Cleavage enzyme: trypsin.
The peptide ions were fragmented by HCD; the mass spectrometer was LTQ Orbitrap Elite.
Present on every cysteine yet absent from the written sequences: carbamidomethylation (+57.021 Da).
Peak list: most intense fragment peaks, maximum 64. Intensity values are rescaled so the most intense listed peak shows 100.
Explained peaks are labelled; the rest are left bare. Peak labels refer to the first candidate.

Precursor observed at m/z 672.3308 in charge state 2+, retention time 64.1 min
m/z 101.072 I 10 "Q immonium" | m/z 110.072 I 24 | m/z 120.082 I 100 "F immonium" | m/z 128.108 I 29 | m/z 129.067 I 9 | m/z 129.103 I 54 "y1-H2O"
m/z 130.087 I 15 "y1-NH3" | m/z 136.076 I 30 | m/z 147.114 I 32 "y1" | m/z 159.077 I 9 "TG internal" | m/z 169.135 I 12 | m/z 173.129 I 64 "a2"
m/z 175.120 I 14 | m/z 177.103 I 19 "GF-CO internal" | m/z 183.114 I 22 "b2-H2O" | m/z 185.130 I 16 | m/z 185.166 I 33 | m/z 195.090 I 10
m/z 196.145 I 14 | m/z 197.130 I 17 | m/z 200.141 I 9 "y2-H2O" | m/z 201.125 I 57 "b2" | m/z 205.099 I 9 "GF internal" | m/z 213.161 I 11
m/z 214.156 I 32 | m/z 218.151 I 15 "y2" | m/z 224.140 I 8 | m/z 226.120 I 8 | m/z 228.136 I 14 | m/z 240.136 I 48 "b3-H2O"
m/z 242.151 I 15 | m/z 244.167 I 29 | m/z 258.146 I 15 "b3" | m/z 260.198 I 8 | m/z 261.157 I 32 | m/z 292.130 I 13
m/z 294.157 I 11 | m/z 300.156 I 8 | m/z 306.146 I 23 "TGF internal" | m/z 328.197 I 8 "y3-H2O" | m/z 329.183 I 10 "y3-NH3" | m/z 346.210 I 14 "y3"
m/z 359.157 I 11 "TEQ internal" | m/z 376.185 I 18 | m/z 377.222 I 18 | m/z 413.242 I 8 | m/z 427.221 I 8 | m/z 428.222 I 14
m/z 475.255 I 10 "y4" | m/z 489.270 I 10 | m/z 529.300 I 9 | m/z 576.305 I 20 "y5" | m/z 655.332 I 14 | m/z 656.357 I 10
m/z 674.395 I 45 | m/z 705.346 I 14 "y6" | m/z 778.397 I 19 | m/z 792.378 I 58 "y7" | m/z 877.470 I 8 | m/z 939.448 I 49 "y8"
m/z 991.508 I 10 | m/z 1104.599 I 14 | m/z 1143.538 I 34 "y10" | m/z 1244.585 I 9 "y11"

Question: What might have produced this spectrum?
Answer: VTGFFSETEQAK
Reliability: 0.99

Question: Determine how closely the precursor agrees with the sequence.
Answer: The error is +4.9 ppm relative to the theoretical m/z of 672.3275.

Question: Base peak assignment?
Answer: m/z 120.082 is identified as F immonium, representing the immonium ion of phenylalanine.

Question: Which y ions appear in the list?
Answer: y1, y2, y3, y4, y5, y6, y7, y8, y10 and y11.

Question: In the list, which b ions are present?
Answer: b2 and b3.